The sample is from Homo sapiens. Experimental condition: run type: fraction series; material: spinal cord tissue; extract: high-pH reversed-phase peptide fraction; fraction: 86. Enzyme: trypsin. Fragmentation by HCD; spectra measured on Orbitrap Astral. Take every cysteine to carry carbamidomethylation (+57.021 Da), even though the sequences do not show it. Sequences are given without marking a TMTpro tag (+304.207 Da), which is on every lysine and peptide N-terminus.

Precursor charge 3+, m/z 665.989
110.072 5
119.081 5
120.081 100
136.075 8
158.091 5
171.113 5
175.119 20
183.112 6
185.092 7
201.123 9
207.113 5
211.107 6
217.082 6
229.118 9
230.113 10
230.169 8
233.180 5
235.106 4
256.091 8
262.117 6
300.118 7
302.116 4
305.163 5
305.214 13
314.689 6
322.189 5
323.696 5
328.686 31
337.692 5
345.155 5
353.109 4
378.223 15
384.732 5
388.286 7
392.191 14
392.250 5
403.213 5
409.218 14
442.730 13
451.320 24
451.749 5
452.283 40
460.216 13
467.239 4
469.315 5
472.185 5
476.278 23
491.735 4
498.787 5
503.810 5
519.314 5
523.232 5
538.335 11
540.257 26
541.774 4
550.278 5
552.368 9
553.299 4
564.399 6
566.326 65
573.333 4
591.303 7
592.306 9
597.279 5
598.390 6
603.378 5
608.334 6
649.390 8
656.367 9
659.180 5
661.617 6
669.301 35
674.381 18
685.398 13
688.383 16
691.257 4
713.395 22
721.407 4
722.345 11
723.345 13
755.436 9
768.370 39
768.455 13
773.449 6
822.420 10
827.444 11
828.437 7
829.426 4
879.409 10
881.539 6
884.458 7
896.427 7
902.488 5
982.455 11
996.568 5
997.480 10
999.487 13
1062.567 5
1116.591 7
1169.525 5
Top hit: FNFNGDTQVEMSFR [0.99]
Calculated mass: 1994.9481 Da | Explained intensity: 53% | Cleavages seen: 13 of 13 | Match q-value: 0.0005 | From protein: Sorbin and SH3 domain-containing protein 1 (SORBS1, Q9BX66) | Organism: Homo sapiens | Observed mass: 1994.945 Da | Residues the ladder does not order: none
What each peak is: imm(F) at 120.081 | y1-NH3 at 158.091 | y1 at 175.119 | internal VE-CO at 201.123 | internal SF-CO at 207.113 | internal VE-H2O at 211.107 | internal DT at 217.082 | internal VE at 229.118 | internal TQ at 230.113 | internal SF at 235.106 | y4-NH3^2+ at 262.117 | y2-NH3 at 305.163 | whole tag at 305.214 | y2 at 322.189 | y3-NH3 at 392.191 | y3 at 409.218 | b1 at 452.283 | y4-NH3 at 523.232 | a2 at 538.335 | y4 at 540.257 | b2 at 566.326 | y5 at 669.301 | a3 at 685.398 | b3 at 713.395 | y6 at 768.370 | b4 at 827.444 | y7-NH3 at 879.409 | b5 at 884.458 | y7 at 896.427 | b6-NH3 at 982.455 | y8 at 997.480 | b6 at 999.487 | y10 at 1169.525